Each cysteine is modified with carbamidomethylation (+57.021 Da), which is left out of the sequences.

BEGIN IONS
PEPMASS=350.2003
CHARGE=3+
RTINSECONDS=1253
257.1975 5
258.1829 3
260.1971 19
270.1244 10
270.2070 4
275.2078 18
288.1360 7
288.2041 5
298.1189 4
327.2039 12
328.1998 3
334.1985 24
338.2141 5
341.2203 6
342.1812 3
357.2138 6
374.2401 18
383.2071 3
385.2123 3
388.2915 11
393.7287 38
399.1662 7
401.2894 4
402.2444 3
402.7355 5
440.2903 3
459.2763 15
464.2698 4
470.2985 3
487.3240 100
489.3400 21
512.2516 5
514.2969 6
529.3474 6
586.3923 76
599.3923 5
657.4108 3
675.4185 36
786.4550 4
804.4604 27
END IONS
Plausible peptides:
  MIEWTLKK (99%)
Calculated mass: 1047.5787 Da; Protein match: Protein translocase subunit SecA (secA, Q1D1H8); Taxon: Myxococcus xanthus; Stretches of unproven order: none
Fragment assignments:
  393.73 y6-H2O 2+
  675.42 y5
  804.46 y6
  489.34 y4
  275.21 y2
  459.28 y7 2+
  388.29 y3
  402.74 y6 2+
  338.21 y5 2+
  257.20 y2-H2O
  786.46 y6-H2O
  657.41 y5-H2O
  258.18 y2-NH3

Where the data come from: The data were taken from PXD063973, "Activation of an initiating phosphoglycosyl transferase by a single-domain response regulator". In terms of species, the sample is from Myxococcus xanthus DK 1622. Peptides were generated by digestion with trypsin. Instrument = Orbitrap Exploris 480; fragmentation = HCD.